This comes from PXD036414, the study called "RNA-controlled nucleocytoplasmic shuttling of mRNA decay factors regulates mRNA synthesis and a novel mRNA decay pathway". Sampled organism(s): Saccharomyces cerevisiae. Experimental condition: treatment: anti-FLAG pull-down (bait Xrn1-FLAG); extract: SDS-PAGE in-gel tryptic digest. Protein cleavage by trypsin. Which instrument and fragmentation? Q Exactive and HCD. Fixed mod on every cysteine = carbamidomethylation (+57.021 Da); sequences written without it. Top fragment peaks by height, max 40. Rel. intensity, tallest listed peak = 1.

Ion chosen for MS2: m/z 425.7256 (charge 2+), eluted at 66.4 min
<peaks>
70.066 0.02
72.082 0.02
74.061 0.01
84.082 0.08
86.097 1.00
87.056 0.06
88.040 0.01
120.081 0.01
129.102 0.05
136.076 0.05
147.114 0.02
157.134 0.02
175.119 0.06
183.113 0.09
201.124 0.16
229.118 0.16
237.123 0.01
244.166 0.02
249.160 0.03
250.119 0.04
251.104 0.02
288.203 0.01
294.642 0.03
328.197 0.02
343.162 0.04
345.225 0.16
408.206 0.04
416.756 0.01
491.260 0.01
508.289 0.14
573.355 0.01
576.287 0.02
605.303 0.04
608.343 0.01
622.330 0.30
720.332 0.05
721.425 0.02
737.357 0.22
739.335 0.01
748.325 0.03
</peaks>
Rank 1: LDNYGLR
ID confidence: 99%
Mass error: +2.6 ppm | Intensity explained: 80% | Bond coverage: 6 of 6 | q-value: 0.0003 | From protein: Eukaryotic translation initiation factor 2A (YGR054W, P53235) | Protein positions: 141-147 | Species: Saccharomyces cerevisiae | Precursor neutral mass: 849.437 Da | Residues whose order the peaks leave open: none
Assignments:
<peaks>
70.066 0.02 ?
72.082 0.02 ?
74.061 0.01 ?
84.082 0.08 ?
86.097 1.00 immonium L/I
87.056 0.06 immonium N
88.040 0.01 immonium D
120.081 0.01 ?
129.102 0.05 ?
136.076 0.05 immonium Y
147.114 0.02 ?
157.134 0.02 ?
175.119 0.06 y1
183.113 0.09 ?
201.124 0.16 a2
229.118 0.16 b2
237.123 0.01 ?
244.166 0.02 ?
249.160 0.03 ?
250.119 0.04 ?
251.104 0.02 ?
288.203 0.01 y2
294.642 0.03 ?
328.197 0.02 y3-NH3
343.162 0.04 b3
345.225 0.16 y3
408.206 0.04 ?
416.756 0.01 ?
491.260 0.01 y4-NH3
508.289 0.14 y4
573.355 0.01 ?
576.287 0.02 ?
605.303 0.04 y5-NH3
608.343 0.01 ?
622.330 0.30 y5
720.332 0.05 y6-NH3
721.425 0.02 ?
737.357 0.22 y6
739.335 0.01 ?
748.325 0.03 ?
</peaks>